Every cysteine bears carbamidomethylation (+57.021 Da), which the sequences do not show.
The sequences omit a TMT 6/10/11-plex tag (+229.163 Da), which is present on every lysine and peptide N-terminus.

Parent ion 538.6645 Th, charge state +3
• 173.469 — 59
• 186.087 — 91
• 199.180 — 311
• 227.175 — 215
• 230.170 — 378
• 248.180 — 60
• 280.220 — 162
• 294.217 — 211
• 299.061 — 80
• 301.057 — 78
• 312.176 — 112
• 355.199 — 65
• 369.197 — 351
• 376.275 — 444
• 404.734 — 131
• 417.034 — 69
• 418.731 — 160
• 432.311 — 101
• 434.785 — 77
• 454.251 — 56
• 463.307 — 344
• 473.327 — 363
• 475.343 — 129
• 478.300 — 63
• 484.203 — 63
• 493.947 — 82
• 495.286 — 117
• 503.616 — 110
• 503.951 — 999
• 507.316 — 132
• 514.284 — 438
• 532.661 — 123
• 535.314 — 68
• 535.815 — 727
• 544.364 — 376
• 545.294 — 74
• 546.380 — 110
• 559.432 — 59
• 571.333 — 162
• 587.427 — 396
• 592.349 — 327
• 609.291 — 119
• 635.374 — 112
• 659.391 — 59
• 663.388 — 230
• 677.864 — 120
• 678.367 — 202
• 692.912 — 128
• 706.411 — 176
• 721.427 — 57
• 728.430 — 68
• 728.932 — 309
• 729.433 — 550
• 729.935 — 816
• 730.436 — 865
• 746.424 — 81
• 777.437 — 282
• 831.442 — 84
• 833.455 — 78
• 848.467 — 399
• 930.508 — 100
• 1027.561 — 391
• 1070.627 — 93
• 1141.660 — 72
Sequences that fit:
1. KPPSSDAPK, 0.99
Precursor error: -2.5 ppm; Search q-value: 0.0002; Source protein: 1,3-beta-glucanosyltransferase (CTHT_0015980, G0S249); Position in protein: 343-351; Observed mass: 1612.972 Da; Order not fixed by the main ion series: none
Matched peaks: [(376.275, "y1"), (473.327, "y2"), (544.364, "y3"), (659.391, "y4"), (746.424, "y5"), (833.455, "y6"), (930.508, "y7"), (1027.561, "y8"), (514.284, "y8++"), (587.427, "b1"), (294.217, "b1++"), (434.785, "b4++"), (478.300, "b5++"), (1070.627, "b6"), (535.815, "b6++"), (1141.660, "b7"), (571.333, "b7++"), (559.432, "a1"), (532.661, "p-H2O+++"), (484.203, "internal PPSSD"), (230.170, "intact tag")]

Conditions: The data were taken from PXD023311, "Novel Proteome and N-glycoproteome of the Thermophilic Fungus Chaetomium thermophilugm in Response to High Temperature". The sample comes from Thermochaetoides thermophila. Sample details: strain: CGMCC 3.17990; material: mycelium; medium: CCM medium; time: 3 days growth; temperature: 30, 50 and 55 °C mixed in one TMT set; fraction: 10. The peptides come from proteins digested with trypsin. Fragmentation: HCD; instrument: Q Exactive Plus.